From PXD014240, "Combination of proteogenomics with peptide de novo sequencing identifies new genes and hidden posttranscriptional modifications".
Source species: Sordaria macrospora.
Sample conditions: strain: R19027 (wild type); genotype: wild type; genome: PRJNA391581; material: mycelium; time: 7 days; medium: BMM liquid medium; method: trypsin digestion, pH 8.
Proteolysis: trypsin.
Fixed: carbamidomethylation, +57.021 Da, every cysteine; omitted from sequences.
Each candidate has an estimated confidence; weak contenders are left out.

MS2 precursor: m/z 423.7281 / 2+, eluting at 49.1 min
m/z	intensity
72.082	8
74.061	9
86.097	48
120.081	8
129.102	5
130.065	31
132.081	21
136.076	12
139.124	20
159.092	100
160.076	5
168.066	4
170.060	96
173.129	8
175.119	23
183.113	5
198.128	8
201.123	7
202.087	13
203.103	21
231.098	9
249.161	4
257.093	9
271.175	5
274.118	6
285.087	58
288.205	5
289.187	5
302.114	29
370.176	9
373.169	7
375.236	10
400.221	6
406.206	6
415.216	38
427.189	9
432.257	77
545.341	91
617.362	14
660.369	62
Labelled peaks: y1 +R at 175.119, y2 +L at 288.205, y3 +S at 375.236, y4 +G at 432.257, y5 +I at 545.341, y6 +D at 660.369, b2 +WD at 302.114, y2-NH3 at 271.175, a2 at 274.118, precursor-NH3^2+ at 415.216, internal SL-CO at 173.129, internal SL-H2O at 183.113, internal SL at 201.123, internal DIGS at 373.169, immonium L/I at 86.097, immonium W at 159.092
Candidate peptides:
* WDIGSLR [99%]
PTMs: none | Calculated monoisotopic mass: 845.4396 Da | Matched intensity: 57% | Cleavages seen: 6 of 6